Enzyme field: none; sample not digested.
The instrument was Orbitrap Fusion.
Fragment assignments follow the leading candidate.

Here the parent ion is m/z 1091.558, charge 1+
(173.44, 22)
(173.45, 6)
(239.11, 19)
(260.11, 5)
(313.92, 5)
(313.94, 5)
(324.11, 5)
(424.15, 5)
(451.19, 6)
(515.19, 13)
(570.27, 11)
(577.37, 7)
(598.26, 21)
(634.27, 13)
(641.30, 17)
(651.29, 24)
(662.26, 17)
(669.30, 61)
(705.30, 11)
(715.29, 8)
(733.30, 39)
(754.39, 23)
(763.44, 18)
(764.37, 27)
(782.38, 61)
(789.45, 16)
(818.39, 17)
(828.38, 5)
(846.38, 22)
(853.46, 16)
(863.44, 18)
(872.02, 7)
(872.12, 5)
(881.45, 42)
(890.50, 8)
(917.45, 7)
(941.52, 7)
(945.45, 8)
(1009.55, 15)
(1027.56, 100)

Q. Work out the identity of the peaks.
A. 577.37 [y5]; 853.46 [y7]; 239.11 [b2]; 515.19 [b4]; 662.26 [b5]; 733.30 [b6]; 846.38 [b7]; 945.45 [b8]; 789.45 [y7-CH4SO]; 890.50 [y8-CH4SO]; 451.19 [b4-CH4SO]; 598.26 [b5-CH4SO]; 669.30 [b6-CH4SO]; 715.29 [b6-H2O]; 782.38 [b7-CH4SO]; 828.38 [b7-H2O]; 881.45 [b8-CH4SO]; 634.27 [a5]; 705.30 [a6]; 818.39 [a7]; 917.45 [a8]; 1027.56 [prec-CH4SO]; 424.15 [int. M[Oxidation]EF]

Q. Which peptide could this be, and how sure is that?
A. HTM[Oxidation]EFALVK (almost certain)

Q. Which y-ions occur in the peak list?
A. y5 and y7.

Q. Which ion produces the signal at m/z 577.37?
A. The peak at m/z 577.37 comes from y5, that is, the last 5 residues (FALVK), charge 1+.

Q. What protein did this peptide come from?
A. Necdin (NDN, Q99608), residues 161 to 169.

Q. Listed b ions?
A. b2, b4, b5, b6, b7 and b8.